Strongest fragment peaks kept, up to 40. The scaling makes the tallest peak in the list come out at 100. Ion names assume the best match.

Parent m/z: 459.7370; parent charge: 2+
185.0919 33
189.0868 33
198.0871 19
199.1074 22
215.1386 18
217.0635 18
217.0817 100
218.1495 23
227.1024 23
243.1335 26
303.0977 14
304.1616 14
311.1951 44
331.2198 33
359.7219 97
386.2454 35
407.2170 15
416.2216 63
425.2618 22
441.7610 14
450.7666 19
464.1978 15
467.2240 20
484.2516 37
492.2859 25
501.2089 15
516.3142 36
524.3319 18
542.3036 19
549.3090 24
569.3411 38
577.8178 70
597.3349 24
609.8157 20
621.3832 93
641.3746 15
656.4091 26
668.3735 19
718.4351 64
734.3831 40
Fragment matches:
y2 +AK: 218.1495
y5 +GQL: 516.3142
y6 +W[Dioxidation]: 734.3831
y7^2 +P: 416.2216
b2 +SP: 185.0919
Top candidate: SPW[Dioxidation]GQLAK
Chance of being right: 90%
Modified residues: dioxidation on W3; Calculated mass: 917.4607 Da; Bond coverage: 4 of 7; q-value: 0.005; Protein match: Large ribosomal subunit protein uL2 (rplB, Q8KAH5); Location: 250-257; Taxon: Chlorobaculum tepidum; Neutral mass: 917.459 Da; Residues whose order the peaks leave open: G4-L6, A7-K8

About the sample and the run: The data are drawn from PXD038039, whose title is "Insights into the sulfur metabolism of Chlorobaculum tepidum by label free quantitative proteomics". Sample species: Chlorobaculum tepidum TLS. Recorded for this sample: material: whole cell lysate; time: 40 hours post incubation. Proteins were proteolysed with trypsin. Spectra were acquired by HCD fragmentation.